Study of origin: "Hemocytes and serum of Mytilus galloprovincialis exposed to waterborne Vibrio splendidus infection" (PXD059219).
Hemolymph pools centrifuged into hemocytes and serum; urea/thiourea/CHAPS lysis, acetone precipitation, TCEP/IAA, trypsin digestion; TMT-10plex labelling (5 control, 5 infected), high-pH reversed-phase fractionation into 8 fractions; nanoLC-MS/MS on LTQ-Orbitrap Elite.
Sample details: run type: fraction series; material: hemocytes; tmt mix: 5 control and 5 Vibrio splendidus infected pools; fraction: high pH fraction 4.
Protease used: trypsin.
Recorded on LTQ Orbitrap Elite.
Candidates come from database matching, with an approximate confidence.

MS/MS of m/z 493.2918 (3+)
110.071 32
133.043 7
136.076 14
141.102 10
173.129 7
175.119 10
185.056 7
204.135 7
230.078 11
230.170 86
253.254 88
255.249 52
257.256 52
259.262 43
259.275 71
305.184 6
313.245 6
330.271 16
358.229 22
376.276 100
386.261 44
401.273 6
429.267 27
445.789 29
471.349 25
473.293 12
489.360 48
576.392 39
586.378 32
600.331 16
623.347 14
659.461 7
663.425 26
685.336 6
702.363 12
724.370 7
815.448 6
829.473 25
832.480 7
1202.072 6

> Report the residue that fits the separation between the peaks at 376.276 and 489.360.
Subtraction gives 113.084, which matches the residue mass of leucine or isoleucine (L/I) (113.084).

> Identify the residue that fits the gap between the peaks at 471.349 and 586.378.
The spacing of 115.029 matches aspartate (D), whose residue mass is 115.027.

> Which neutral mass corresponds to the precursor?
Using (m/z − 1.00728) × 3, the mass is 1476.854 Da.

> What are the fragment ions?
tag ion	230.17
y1	376.28
b2	471.35
y2	489.36
y3	576.39
b3	586.38
y4	663.43
int(K(tmt)DND)	702.36
b5	815.45

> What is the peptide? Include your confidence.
{"LK(tmt)DNDSSLK(tmt)": "99%"}